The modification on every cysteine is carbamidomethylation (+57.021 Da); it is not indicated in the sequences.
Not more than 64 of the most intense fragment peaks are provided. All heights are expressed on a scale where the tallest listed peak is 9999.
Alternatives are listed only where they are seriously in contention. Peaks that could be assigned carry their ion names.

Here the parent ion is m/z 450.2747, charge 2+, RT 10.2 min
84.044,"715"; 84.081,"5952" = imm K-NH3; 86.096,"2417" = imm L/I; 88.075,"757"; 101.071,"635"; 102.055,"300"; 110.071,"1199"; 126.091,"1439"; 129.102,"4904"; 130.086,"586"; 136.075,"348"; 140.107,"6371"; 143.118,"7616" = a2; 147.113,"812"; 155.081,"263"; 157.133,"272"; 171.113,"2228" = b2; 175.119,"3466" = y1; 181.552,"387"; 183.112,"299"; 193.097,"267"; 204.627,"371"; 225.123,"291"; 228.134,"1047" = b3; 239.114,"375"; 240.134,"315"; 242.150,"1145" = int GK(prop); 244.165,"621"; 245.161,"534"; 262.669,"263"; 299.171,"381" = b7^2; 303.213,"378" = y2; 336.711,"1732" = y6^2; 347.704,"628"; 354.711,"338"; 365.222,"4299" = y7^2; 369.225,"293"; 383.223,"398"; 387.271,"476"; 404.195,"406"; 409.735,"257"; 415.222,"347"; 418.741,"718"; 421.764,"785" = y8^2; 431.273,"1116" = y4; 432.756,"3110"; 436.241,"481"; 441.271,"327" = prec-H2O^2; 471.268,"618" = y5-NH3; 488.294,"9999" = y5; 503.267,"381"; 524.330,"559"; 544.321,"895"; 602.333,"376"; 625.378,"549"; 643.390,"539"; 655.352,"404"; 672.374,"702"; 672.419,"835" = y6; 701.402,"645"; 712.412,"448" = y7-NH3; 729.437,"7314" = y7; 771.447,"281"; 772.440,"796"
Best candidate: GLGK(prop)GGAKR, probability 0.90
Modifications: propionylation on K4
Formula: C38H70N14O11
Calculated mass: 898.5348 Da
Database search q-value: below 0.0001
Protein's organism: Homo sapiens
Precursor neutral mass: 898.535 Da

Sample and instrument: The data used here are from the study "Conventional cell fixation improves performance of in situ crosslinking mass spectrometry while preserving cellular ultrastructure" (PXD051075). Species listed for the study: Escherichia coli and Homo sapiens. The sample: strain: A549; material: cells; treatment: no fixation; dose: 1 mM labeling reagent; time: 30 min labeling; medium: Ham's F-12K with 10% FBS. Digest: trypsin. MS/MS on Orbitrap Eclipse, fragmentation by HCD.